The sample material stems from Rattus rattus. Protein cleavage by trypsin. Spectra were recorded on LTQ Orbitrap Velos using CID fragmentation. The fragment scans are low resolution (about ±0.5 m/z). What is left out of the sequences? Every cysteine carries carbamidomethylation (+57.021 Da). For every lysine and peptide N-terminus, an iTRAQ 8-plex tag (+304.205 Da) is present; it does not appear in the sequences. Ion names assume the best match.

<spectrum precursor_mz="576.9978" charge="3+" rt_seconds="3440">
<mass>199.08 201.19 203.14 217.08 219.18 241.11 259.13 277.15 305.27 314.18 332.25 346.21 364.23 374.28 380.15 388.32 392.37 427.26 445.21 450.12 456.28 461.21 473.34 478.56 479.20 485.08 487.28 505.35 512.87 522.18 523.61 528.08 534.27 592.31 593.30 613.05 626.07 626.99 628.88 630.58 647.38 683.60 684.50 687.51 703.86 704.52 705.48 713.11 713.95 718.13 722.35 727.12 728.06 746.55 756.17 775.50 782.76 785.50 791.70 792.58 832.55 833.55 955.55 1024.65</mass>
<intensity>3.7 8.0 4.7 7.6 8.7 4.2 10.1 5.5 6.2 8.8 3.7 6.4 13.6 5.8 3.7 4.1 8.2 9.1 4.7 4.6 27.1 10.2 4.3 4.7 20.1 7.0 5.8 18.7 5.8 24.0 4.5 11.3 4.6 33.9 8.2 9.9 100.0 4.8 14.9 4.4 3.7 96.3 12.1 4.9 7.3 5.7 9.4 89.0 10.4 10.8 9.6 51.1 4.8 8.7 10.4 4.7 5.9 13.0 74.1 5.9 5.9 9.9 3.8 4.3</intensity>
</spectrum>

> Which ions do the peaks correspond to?
y2 +EE 277.15; y3 +S 364.23; y4 +D 479.20; y5 +L 592.31; y6 +K 1024.65; y6^2+ 512.87; y8^2+ +SL 613.05; b1 +S 392.37; b2 +I 505.35; b4 +SL 705.48; b6^2+ +KL 626.07; b7^2+ +D 683.60; b8^2+ +S 727.12; b9^2+ +E 791.70; y2-18 259.13; y3-18 346.21; y4-18 461.21; b2-18 487.28; b4-18 687.51; b8-18^2+ 718.13; y5 M+1 593.30

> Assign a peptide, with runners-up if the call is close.
SISLKLDSEE, probability 0.99

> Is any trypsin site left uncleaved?
missed=1; after K5.

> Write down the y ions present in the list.
y2, y3, y4, y5, y6 and y8.

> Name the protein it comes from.
Membrane-associated phosphatidylinositol transfer protein 1 (Pitpnm1, Q5U2N3, Rattus norvegicus), residues 1233 to 1242.